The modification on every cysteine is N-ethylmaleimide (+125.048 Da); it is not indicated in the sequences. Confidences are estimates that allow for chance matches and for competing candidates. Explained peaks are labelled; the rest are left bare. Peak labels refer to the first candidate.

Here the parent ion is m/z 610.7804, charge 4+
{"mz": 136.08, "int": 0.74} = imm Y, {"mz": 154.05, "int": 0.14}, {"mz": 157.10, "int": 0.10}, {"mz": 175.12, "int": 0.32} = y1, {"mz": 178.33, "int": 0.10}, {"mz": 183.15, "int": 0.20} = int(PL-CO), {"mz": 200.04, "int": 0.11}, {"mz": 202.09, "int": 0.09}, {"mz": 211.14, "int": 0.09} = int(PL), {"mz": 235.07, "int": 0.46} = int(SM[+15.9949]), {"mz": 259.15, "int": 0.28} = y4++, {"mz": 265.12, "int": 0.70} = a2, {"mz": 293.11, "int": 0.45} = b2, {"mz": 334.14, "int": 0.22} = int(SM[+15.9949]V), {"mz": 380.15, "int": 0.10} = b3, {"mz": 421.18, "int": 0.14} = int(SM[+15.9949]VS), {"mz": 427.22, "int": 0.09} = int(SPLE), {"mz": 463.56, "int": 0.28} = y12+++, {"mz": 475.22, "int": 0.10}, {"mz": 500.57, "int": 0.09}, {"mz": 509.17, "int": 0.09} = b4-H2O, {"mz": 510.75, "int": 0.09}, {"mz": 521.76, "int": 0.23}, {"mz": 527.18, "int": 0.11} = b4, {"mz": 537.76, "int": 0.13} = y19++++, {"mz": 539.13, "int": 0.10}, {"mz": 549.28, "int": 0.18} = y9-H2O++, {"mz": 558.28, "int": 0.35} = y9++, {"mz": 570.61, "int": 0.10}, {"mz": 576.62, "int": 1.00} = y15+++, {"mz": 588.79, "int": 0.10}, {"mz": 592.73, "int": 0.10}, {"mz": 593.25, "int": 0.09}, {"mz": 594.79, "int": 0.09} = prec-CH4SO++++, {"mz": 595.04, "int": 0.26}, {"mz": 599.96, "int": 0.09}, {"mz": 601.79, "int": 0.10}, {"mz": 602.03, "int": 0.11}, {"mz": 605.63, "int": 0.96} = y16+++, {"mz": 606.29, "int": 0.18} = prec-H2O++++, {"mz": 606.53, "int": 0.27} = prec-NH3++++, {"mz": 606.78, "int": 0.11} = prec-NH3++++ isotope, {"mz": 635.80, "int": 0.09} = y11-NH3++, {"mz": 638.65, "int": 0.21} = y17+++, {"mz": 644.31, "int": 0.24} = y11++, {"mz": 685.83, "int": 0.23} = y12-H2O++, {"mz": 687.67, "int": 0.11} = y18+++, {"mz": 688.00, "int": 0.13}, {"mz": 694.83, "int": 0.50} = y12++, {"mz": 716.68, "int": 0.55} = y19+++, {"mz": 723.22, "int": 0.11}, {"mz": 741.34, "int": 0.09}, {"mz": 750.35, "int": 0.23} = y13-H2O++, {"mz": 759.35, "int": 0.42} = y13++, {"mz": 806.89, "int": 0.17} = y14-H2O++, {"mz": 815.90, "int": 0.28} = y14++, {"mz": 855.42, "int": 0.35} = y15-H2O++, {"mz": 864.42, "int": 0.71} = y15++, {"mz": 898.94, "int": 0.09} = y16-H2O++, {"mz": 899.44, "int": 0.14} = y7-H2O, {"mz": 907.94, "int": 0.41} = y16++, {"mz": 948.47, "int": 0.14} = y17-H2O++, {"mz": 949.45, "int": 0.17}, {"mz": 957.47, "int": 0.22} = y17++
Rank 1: YESM[+15.9949]VSPLETGDTPREDGERR (very high, 99%)
Modified residues: oxidation on M4
Chemical formula: C99H158N30O40S
Calculated mass: 2439.0972 Da
Error: -1.9 ppm
Explained intensity: 83%
Cleavages seen: 12 of 20
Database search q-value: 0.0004
Neutral mass: 2439.092 Da

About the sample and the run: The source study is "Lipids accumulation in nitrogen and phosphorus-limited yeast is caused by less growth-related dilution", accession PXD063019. The study covers Yarrowia lipolytica and Rhodotorula toruloides. Sample conditions: strain: IFO0880; material: cells; method: label-free data-dependent acquisition, Orbitrap Fusion Lumos. The peptides come from proteins digested with trypsin. MS2 fragmentation method: HCD.